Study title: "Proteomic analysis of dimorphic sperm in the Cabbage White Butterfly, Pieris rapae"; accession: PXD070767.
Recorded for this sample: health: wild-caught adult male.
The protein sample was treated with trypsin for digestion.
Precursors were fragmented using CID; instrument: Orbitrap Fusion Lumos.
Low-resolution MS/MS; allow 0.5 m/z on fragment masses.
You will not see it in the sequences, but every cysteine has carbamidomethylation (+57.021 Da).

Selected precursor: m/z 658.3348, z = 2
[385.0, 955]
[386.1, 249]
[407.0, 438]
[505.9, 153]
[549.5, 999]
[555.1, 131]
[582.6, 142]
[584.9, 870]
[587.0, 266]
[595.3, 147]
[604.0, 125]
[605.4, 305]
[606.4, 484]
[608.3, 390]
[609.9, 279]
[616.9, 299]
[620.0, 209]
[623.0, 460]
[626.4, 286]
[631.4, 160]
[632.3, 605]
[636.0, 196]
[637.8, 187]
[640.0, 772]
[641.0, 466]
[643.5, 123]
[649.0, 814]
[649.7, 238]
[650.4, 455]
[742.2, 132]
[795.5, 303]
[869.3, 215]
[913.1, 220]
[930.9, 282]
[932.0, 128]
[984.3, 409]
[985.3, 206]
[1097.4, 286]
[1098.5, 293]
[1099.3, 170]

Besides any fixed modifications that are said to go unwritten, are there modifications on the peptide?
No modifications to list.

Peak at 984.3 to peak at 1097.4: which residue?
For a gap of 113.1, the match is leucine or isoleucine (L/I), with residue mass 113.1.

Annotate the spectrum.
555.1 → y5+
626.4 → y6+
869.3 → y8+
984.3 → y9+
1097.4 → y10+
584.9 → y11++
1098.5 → b10+
549.5 → y10++ or b10++
649.0 → precursor-H2O++
985.3 → y9+ iso1
1099.3 → b10+ iso1

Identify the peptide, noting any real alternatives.
  FALDQDASLHAK	almost certain, 99%

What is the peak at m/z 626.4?
The ion y6+ accounts for m/z 626.4: the last 6 residues (ASLHAK), charge 1+.